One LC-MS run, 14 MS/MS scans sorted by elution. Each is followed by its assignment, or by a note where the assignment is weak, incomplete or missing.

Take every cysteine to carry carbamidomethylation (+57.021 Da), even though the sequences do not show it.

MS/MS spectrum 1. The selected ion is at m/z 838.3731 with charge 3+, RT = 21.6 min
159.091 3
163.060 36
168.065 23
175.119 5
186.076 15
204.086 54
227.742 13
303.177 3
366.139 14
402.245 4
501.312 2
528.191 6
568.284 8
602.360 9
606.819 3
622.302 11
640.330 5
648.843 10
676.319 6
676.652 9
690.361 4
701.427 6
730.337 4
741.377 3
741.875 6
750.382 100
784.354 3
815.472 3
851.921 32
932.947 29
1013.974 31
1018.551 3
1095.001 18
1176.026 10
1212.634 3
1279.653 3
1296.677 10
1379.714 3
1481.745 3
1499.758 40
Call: WTGHN[Glycan:HexNAc2Hex5]VTVVQR, very likely
Molecular formula: C103H165N21O51 | Calculated mass: 2512.0963 Da | Residues the ladder does not order: W1-H4
Labelled peaks:
ion	m/z
Imm-W	159.091
oxonium HexNAc-2H2O	168.065
y1	175.119
oxonium HexNAc-H2O	186.076
oxonium HexNAc	204.086
y2	303.177
oxonium HexHexNAc	366.139
y3	402.245
y4	501.312
oxonium Hex2HexNAc	528.191
Y2³⁺	568.284
y5	602.360
Y3³⁺	622.302
Y0²⁺	648.843
Y4³⁺	676.319
Y4³⁺ iso1	676.652
y6	701.427
Y5³⁺	730.337
Y1²⁺	750.382
y7	815.472
Y2²⁺	851.921
Y3²⁺	932.947
Y4²⁺	1013.974
Y5²⁺	1095.001
Y0	1296.677
Y1	1499.758

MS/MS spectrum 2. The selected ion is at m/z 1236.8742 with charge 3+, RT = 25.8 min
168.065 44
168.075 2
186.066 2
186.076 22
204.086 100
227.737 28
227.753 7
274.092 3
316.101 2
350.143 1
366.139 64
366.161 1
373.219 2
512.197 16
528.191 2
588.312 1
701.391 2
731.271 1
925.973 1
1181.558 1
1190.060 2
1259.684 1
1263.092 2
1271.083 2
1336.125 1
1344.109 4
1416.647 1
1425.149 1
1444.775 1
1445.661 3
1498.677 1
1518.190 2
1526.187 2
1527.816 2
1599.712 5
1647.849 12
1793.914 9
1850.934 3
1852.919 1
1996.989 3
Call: ANSTGTLVITNPTR, glycosylated (about 2264 Da of glycan, composition uncertain), very likely
Labelled peaks:
ion	m/z
oxonium HexNAc-2H2O	168.065
b2-H2O	168.075
oxonium HexNAc-H2O	186.076
oxonium HexNAc	204.086
oxonium HexHexNAc	366.139
y3	373.219
oxonium HexHexNAcFuc	512.197
oxonium Hex2HexNAc	528.191
y5	588.312
y6	701.391
Y2²⁺	925.973
y12	1259.684
Y0	1444.775
Y1	1647.849
Y1+Fuc	1793.914
Y2	1850.934
Y2+Fuc	1996.989

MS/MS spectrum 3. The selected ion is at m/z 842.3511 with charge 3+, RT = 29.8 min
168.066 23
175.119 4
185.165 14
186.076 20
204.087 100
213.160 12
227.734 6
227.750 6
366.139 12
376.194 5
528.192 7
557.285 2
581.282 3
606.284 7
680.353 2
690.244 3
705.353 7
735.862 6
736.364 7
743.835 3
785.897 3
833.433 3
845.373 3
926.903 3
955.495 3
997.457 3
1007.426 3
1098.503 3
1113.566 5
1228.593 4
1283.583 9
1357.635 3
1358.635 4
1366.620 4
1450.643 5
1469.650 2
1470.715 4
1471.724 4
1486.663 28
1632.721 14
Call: N[Glycan:HexNAc3Hex3Fuc1]ATGMEVGWYR, very likely
Molecular formula: C104H161N19O51S | Calculated mass: 2524.0310 Da | Residues the ladder does not order: N1-A2, G4-E6, G8-Y10
Labelled peaks:
ion	m/z
oxonium HexNAc-2H2O	168.066
y1	175.119
oxonium HexNAc-H2O	186.076
oxonium HexNAc	204.087
oxonium HexHexNAc	366.139
oxonium Hex2HexNAc	528.192
y4	581.282
y5	680.353
Y1²⁺	743.835
Y2²⁺	845.373
y8	997.457
Y4²⁺	1007.426
y9	1098.503
Y0	1283.583
Y1	1486.663
Y1+Fuc	1632.721

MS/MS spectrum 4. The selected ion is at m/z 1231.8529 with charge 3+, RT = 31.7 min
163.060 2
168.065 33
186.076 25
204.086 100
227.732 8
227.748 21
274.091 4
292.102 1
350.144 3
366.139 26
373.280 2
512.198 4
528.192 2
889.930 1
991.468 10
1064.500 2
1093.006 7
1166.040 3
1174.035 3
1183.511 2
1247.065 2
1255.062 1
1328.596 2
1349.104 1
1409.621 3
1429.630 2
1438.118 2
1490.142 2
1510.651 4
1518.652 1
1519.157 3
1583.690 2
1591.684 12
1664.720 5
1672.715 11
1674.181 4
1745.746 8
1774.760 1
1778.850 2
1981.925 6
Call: no peptide assigned

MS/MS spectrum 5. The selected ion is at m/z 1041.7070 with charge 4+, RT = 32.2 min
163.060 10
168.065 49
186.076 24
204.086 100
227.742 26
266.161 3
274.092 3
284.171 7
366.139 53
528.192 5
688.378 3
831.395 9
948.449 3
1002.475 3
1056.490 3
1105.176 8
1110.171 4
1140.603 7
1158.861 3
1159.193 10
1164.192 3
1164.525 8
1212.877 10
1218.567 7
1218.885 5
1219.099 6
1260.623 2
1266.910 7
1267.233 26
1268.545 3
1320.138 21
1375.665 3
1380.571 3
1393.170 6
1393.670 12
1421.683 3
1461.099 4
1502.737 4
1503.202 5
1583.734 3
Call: unassigned

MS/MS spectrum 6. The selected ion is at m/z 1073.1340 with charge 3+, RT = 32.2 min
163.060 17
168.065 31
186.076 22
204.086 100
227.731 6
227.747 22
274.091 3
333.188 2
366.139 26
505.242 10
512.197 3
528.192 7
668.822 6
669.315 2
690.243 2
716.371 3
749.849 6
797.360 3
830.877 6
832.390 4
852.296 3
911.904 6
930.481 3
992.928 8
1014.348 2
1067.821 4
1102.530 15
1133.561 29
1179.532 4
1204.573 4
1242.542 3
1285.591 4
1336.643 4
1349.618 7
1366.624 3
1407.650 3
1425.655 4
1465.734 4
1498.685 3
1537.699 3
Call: unknown

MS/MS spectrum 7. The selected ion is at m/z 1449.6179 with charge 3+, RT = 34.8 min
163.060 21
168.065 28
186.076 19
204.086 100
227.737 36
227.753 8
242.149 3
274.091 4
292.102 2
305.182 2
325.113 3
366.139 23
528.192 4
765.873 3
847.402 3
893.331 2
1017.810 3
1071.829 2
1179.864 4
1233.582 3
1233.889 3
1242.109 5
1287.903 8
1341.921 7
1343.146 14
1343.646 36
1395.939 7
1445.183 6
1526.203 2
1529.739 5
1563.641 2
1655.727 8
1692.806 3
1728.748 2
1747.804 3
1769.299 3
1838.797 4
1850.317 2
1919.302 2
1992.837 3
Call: not identified

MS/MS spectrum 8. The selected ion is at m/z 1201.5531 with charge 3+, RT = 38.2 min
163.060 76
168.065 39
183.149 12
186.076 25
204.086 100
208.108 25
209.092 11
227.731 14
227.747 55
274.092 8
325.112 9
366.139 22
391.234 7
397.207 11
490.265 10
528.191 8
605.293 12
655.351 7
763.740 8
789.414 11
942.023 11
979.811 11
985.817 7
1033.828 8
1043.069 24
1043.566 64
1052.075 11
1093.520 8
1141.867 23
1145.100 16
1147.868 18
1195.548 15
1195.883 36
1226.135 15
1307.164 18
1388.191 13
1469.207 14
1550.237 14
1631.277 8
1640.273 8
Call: unknown

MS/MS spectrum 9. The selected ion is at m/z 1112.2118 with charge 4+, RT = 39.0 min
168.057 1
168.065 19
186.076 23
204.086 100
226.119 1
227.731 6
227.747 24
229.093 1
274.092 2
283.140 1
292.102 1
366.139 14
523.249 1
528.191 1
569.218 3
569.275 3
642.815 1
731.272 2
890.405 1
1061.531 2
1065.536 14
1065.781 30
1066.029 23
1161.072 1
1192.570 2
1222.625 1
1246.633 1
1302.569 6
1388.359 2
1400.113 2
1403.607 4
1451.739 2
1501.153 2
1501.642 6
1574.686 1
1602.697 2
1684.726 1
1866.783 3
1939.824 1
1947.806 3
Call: NNMDFSICISNVTPEDAGTYYCVK with an N-glycan of about 1648 Da, composition not settled, very likely
Labelled peaks:
ion	m/z
oxonium HexNAc-2H2O	168.065
oxonium HexNAc-H2O	186.076
oxonium HexNAc	204.086
b2	229.093
oxonium HexHexNAc	366.139
oxonium Hex2HexNAc	528.191
y4	569.275
y7	890.405
y11	1302.569
y12	1403.607
Y1²⁺	1501.153
Y1²⁺ iso1	1501.642
Y2²⁺	1602.697
b18-H2O	1947.806

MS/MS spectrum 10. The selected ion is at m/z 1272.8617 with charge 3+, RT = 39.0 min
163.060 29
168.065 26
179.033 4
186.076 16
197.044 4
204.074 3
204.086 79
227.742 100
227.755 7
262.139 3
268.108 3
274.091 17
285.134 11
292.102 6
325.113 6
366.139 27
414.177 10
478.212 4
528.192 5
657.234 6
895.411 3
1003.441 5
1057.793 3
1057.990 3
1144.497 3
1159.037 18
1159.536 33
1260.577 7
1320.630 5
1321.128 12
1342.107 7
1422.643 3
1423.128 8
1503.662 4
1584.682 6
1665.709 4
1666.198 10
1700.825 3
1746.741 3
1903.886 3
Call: FHEPGIFNYSSLLMSEDK, glycosylated (about 1703 Da of glycan, composition uncertain), very likely
Labelled peaks:
ion	m/z
oxonium HexNAc-2H2O	168.065
oxonium HexNAc-H2O	186.076
oxonium HexNAc	204.086
y2	262.139
b2	285.134
oxonium HexHexNAc	366.139
b3	414.177
y4	478.212
oxonium Hex2HexNAc	528.192
Y1²⁺	1159.037
Y1²⁺ iso1	1159.536
Y2²⁺	1260.577
Y4²⁺	1422.643
Y5²⁺	1503.662
y15	1700.825

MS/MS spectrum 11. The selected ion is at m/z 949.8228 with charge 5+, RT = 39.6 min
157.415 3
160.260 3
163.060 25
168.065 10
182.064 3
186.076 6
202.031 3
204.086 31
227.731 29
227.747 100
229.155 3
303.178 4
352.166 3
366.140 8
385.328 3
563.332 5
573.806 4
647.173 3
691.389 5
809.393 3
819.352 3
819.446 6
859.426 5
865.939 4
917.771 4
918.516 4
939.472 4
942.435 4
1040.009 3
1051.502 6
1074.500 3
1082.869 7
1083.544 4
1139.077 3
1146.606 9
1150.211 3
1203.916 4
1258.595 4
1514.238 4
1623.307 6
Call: none found

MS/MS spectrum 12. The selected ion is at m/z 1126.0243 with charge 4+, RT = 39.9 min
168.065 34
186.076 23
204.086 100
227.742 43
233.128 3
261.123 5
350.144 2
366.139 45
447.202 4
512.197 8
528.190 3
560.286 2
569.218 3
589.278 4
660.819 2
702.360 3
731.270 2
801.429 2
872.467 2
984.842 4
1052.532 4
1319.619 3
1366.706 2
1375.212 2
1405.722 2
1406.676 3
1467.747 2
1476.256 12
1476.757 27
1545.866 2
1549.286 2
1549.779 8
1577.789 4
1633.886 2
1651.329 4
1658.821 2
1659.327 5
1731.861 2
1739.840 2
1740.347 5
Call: AAPYWIVAPHNLVLSPGENGTLICR, glycosylated (about 1753 Da of glycan, composition uncertain), very likely
Labelled peaks:
ion	m/z
oxonium HexNAc-2H2O	168.065
oxonium HexNAc-H2O	186.076
oxonium HexNAc	204.086
internal-PY-CO	233.128
internal-PY	261.123
oxonium HexHexNAc	366.139
internal-PYW	447.202
oxonium HexHexNAcFuc	512.197
oxonium Hex2HexNAc	528.190
internal-PYWI	560.286
b5	589.278
b6	702.360
b7	801.429
b8	872.467
Y1²⁺	1476.256
Y1²⁺ iso1	1476.757
b14	1545.866
Y1+Fuc²⁺	1549.286
Y2²⁺	1577.789
Y3²⁺	1658.821
Y3²⁺ iso1	1659.327
Y4²⁺	1739.840
Y4²⁺ iso1	1740.347

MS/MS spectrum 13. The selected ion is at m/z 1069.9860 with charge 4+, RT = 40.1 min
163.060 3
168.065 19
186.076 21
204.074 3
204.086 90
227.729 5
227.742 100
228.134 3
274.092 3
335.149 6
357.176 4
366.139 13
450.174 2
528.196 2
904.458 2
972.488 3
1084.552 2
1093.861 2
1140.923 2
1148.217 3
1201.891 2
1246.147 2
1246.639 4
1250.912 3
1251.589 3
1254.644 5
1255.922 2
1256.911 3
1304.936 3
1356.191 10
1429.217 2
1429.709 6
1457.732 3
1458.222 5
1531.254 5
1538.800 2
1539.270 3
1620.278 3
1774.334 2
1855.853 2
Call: VQEVLNGTEVNLQHLTALVDCR carrying about 1769 Da of N-glycan of unsettled composition, very likely
Labelled peaks:
ion	m/z
oxonium HexNAc-2H2O	168.065
oxonium HexNAc-H2O	186.076
oxonium HexNAc	204.086
b2	228.134
y2	335.149
b3	357.176
oxonium HexHexNAc	366.139
y3	450.174
oxonium Hex2HexNAc	528.196
y16-H2O²⁺	904.458
y9	1084.552
Y0²⁺	1254.644
Y1²⁺	1356.191
Y1+Fuc²⁺	1429.217
Y1+Fuc²⁺ iso1	1429.709
Y2²⁺	1457.732
Y2²⁺ iso1	1458.222
y13	1538.800

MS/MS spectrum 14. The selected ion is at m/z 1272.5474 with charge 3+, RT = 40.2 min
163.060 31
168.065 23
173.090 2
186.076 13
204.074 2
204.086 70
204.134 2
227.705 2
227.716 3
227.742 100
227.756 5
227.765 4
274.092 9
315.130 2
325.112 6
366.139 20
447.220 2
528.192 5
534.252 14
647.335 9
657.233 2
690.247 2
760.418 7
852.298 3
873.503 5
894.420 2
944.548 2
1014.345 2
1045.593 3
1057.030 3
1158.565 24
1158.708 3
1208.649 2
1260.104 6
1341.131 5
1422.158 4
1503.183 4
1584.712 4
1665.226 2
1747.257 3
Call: FEAENISNYTALLLSQDGK, carrying an N-glycan of composition HexNAc2Hex8 (+1702.581 Da) at an undetermined site, very likely
Labelled peaks:
ion	m/z
oxonium HexNAc-2H2O	168.065
internal-TA	173.090
oxonium HexNAc-H2O	186.076
oxonium HexNAc	204.086
y2	204.134
internal-AEN	315.130
oxonium HexHexNAc	366.139
y4	447.220
oxonium Hex2HexNAc	528.192
y5	534.252
y6	647.335
y7	760.418
y8	873.503
Y3³⁺	894.420
y9	944.548
y10	1045.593
Y0²⁺	1057.030
Y1²⁺	1158.565
y11	1208.649
Y2²⁺	1260.104
Y3²⁺	1341.131
Y4²⁺	1422.158
Y5²⁺	1503.183

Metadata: Enzymatic digestion was performed using trypsin. The fragmentation method was HCD.